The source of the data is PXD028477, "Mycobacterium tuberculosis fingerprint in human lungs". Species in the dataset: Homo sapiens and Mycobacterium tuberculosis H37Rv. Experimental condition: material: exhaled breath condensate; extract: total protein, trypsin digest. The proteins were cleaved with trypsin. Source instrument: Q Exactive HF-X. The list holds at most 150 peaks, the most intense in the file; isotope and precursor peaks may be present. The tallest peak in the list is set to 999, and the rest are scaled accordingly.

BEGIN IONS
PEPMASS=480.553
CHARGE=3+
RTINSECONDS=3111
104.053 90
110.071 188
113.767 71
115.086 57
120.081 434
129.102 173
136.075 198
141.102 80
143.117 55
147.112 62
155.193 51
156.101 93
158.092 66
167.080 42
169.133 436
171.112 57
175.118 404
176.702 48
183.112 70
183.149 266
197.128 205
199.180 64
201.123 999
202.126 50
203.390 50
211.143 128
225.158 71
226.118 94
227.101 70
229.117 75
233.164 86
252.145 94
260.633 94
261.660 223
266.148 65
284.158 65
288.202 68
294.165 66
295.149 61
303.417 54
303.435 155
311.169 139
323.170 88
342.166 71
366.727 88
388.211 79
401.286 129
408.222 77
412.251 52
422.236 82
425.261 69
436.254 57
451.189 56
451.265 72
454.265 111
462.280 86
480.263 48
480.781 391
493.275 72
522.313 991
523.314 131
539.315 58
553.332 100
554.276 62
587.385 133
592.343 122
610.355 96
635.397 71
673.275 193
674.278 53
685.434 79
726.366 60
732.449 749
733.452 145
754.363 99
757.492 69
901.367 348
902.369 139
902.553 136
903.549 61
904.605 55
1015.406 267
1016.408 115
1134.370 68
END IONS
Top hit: DIPVNPMC(cys)IYR
Conf.: 90%
Formula: C61H98N16O18S3
Theoretical neutral mass: 1438.6407 Da
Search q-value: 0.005
Species: Bos taurus
Peak annotations:
- Imm-M, 104.053
- Imm-Y, 136.075
- y1-NH3, 158.092
- y1, 175.118
- a2, 201.123
- a2 iso1, 202.126
- b2, 229.117
- int PVN, 311.169
- int PVNP, 408.222
- y6++, 451.189
- y3, 451.265
- y4, 673.275
- y4 iso1, 674.278
- y6, 901.367
- y6 iso1, 902.369
- y7, 1015.406
- y7 iso1, 1016.408